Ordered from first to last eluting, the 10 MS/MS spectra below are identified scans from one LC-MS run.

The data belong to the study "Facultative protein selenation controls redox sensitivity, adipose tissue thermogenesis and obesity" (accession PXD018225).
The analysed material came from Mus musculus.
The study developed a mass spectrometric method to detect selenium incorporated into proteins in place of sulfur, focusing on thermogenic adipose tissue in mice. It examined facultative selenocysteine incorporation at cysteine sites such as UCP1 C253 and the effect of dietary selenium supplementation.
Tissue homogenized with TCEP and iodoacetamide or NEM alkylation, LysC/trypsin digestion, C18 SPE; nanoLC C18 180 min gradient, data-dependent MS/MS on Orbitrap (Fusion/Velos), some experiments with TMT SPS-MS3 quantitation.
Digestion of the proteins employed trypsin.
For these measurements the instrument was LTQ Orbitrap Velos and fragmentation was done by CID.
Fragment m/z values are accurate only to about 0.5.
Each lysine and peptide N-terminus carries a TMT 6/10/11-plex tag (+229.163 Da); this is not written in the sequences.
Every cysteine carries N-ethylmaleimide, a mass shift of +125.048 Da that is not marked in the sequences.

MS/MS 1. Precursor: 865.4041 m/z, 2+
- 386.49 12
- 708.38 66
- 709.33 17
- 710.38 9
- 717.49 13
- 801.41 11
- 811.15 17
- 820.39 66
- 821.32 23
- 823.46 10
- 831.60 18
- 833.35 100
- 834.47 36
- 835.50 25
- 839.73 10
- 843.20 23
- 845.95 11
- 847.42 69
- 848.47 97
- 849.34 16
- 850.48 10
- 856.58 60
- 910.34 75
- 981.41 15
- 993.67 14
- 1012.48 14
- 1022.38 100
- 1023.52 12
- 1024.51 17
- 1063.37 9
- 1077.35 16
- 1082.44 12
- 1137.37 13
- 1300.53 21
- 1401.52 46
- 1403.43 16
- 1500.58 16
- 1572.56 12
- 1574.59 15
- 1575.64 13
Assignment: VTYDSDATSSACR - firm
Assigned peaks:
708.38  b4
709.33  b4 isotope
820.39  y7
821.32  y7 isotope
856.58  precursor-H2O++
910.34  b6
981.41  b7
1022.38  y9
1023.52  y9 isotope
1082.44  b8
1137.37  y10
1300.53  y11
1401.52  y12

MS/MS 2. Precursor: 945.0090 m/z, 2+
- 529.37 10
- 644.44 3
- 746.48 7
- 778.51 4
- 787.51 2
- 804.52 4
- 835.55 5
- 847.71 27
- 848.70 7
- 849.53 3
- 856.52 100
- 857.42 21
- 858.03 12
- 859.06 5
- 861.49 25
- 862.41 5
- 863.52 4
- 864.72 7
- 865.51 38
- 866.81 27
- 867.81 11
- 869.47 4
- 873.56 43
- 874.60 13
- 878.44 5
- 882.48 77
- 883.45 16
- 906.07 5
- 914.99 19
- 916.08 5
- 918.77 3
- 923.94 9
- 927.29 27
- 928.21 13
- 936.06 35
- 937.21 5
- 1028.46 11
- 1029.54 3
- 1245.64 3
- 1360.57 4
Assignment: RVFNDCRDIIQR - good
Assigned peaks:
529.37  y4
644.44  y5
746.48  b4
858.03  b11++
861.49  b5
862.41  b5 isotope
936.06  precursor-H2O++
1028.46  y7
1029.54  y7 isotope
1245.64  b7
1360.57  b8

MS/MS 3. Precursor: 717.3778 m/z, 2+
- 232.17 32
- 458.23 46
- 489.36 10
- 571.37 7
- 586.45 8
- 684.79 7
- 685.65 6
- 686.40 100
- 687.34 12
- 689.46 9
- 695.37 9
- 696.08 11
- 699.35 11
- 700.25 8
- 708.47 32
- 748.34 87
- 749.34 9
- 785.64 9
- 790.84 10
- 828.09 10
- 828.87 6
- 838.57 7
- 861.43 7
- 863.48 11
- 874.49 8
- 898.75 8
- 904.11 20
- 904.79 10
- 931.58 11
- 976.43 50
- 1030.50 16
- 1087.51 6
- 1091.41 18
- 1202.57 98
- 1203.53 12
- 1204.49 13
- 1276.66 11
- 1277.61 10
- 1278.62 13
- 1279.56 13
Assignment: LDLDTSGVGDGR - firm
Assigned peaks:
232.17  y2
458.23  b2
571.37  b3
686.40  b4
687.34  b4 isotope
708.47  precursor-H2O++
748.34  y8
749.34  y8 isotope
863.48  y9
874.49  b6
931.58  b7
976.43  y10
1030.50  b8
1087.51  b9
1091.41  y11
1202.57  b10
1203.53  b10 isotope

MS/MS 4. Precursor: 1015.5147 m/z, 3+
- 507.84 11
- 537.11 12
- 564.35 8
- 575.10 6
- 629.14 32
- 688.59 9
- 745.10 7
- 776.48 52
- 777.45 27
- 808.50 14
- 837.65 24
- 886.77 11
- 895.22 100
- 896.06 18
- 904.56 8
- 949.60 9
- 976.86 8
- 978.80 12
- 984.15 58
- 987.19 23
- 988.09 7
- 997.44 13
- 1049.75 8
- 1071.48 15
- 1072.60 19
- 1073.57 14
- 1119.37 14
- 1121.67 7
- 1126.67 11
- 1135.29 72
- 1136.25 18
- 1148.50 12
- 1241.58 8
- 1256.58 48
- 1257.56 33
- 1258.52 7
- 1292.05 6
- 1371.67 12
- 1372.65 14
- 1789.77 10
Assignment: GAAHQNPEICLGQDPSPAQPDTSK - good
Assigned peaks:
537.11  y8++
564.35  y3
629.14  y10++
688.59  b10++
745.10  b11++
776.48  y5
777.45  y5 isotope
808.50  b6
837.65  b13++
895.22  b14++
904.56  y6
949.60  y15++
987.19  b16++
1071.48  b18++
1072.60  y8
1073.57  y8 isotope
1119.37  y18++
1135.29  b19++
1241.58  b21++
1256.58  y10
1257.56  y10 isotope
1292.05  b22++
1371.67  y11

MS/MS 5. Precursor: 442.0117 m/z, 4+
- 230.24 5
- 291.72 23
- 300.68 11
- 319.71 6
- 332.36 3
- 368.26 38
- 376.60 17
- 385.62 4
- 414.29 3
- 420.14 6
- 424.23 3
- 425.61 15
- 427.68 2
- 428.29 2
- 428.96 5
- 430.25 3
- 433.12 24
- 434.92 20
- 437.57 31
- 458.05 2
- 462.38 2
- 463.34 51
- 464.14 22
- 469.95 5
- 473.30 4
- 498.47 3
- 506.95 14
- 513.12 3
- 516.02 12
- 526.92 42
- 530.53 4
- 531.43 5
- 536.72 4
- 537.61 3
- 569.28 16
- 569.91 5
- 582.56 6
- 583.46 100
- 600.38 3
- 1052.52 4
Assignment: RFSDFLGLHSK - firm
Assigned peaks:
300.68  y3++
368.26  b4++
434.92  b9+++
437.57  precursor-H2O++++
463.34  y2
464.14  y2 isotope
498.47  b6++
506.95  y7-H2O++
516.02  y7++
526.92  b7++
583.46  b8++
600.38  y3
1052.52  b7

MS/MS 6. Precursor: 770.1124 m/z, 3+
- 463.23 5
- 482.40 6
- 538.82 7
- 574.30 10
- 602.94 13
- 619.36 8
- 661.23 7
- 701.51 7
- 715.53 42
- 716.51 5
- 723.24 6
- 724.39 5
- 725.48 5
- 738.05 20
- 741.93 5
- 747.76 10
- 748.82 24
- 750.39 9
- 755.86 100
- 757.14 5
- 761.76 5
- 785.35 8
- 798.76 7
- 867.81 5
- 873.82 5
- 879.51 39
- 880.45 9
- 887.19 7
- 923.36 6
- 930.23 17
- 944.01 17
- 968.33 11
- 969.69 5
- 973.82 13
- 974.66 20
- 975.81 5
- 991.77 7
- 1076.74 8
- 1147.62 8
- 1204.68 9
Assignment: KMNMLAGPQPYGVSK - firm
Assigned peaks:
463.23  y2
482.40  b4++
538.82  b5++
574.30  b6++
602.94  b7++
619.36  y4
701.51  b2-NH3
715.53  b9++
879.51  y6
880.45  y6 isotope
1076.74  b5
1147.62  b6
1204.68  b7

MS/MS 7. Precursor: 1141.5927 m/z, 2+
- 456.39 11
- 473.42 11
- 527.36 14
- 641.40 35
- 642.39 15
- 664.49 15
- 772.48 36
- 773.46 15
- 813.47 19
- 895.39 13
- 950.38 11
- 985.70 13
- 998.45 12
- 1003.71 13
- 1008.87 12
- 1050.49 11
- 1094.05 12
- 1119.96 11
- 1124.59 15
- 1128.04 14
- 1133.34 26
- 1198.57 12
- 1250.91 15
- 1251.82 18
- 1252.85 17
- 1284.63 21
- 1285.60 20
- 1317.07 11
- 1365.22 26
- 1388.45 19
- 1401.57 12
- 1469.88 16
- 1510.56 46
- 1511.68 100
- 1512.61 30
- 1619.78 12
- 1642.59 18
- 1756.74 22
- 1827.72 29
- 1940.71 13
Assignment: LIANMPESGPSYEFQLTR - good
Assigned peaks:
456.39  b2
527.36  b3
641.40  b4
642.39  b4 isotope
664.49  y5
772.48  b5
773.46  b5 isotope
998.45  b7
1124.59  b9-H2O
1133.34  precursor-NH3++
1284.63  y11
1285.60  y11 isotope
1510.56  y13

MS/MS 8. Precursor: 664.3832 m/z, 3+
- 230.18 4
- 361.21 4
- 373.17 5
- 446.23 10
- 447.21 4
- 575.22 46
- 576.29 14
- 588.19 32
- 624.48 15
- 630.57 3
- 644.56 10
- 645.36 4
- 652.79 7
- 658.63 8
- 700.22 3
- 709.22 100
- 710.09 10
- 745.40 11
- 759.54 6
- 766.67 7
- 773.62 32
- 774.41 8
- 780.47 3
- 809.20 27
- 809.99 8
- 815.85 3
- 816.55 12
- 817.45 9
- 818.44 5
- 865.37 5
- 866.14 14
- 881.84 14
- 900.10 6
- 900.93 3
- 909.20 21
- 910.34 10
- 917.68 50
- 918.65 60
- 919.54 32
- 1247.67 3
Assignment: MVDLEKLEEALSR - firm
Assigned peaks:
361.21  b1
446.23  y4
447.21  y4 isotope
575.22  y5 or b3
588.19  y8++ or b6++
644.56  b7++
652.79  y9++
658.63  precursor-H2O+++
709.22  y10++ or b8++
766.67  y11++
773.62  b9++
809.20  b10++
815.85  y12++
865.37  b11++
900.10  b12-H2O++
909.20  b12++

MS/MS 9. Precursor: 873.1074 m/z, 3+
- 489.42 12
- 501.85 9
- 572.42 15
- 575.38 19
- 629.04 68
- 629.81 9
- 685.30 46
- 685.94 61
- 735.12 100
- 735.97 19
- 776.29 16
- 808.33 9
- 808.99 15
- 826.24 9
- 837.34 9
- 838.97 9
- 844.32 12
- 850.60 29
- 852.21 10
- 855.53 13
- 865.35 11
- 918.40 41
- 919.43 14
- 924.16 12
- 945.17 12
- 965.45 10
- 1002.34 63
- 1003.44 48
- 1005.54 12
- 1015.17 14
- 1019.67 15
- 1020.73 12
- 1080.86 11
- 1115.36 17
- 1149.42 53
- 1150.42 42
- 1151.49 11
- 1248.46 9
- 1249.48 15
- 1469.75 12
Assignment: ATSGGEWPQILVFPEGTCTNR - good
Assigned peaks:
501.85  y8++
572.42  b9++
575.38  y9++
629.04  b10++
685.30  b11++
735.12  b12++
776.29  y6
808.33  b13++
850.60  y14++
918.40  b7
919.43  b7 isotope
1002.34  y8
1003.44  y8 isotope
1149.42  y9
1150.42  y9 isotope
1248.46  y10

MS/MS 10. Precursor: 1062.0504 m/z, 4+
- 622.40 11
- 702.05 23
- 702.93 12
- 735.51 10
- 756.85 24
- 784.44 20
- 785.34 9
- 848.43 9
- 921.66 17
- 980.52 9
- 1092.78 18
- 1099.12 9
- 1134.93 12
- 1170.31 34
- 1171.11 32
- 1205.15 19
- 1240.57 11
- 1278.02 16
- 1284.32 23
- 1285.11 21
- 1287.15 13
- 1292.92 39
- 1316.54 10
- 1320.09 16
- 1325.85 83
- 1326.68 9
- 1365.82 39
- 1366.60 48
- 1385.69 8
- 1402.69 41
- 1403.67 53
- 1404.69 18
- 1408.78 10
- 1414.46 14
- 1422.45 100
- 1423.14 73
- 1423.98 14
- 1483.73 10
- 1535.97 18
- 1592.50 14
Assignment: QGIGQAPVSATEDSEIRNNAACYLPEISQLLNHVPR - good
Assigned peaks:
622.40  y5
702.05  y12++
735.51  y6
784.44  b6
785.34  b6 isotope
848.43  y7
921.66  y23+++
980.52  b8
1099.12  b19++
1134.93  b20++
1170.31  b21++
1278.02  y34+++
1284.32  b22++
1365.82  b23++
1385.69  y12-NH3
1402.69  y12
1422.45  b24++
1483.73  b13